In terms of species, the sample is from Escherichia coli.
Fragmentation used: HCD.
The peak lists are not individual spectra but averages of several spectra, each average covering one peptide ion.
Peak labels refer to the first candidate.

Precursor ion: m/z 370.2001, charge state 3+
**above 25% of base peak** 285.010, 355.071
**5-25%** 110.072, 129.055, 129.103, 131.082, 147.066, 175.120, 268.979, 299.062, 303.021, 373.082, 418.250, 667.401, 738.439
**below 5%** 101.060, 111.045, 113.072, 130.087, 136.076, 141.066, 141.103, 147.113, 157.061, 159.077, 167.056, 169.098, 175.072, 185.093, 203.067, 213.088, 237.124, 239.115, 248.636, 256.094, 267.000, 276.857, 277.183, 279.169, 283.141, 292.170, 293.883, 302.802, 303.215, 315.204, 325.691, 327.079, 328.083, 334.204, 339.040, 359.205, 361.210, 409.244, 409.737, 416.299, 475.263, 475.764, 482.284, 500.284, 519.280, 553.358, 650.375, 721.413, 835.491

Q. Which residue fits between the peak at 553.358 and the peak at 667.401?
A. Subtraction gives 114.043, which matches the residue mass of asparagine (N) (114.043).

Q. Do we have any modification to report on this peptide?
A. The answer is no.

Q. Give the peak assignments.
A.
m/z 175.120: y1 +R
m/z 303.215: y2 +K
m/z 416.299: y3 +L
m/z 553.358: y4 +H
m/z 277.183: y4++
m/z 667.401: y5 +N
m/z 334.204: y5++
m/z 738.439: y6 +A
m/z 835.491: y7 +P
m/z 418.250: y7++
m/z 279.169: y7+++
m/z 475.764: y8++ +D
m/z 519.280: y9++ +S
m/z 159.077: b2 +AS
m/z 650.375: y5-NH3
m/z 325.691: y5-NH3++
m/z 721.413: y6-NH3
m/z 361.210: y6-NH3++
m/z 409.737: y7-NH3++
m/z 141.066: b2-H2O
m/z 256.094: b3-H2O
m/z 131.082: a2
m/z 283.141: int(PAN)
m/z 110.072: immonium H

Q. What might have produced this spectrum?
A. ASDPANHLKR
Confidence: 99%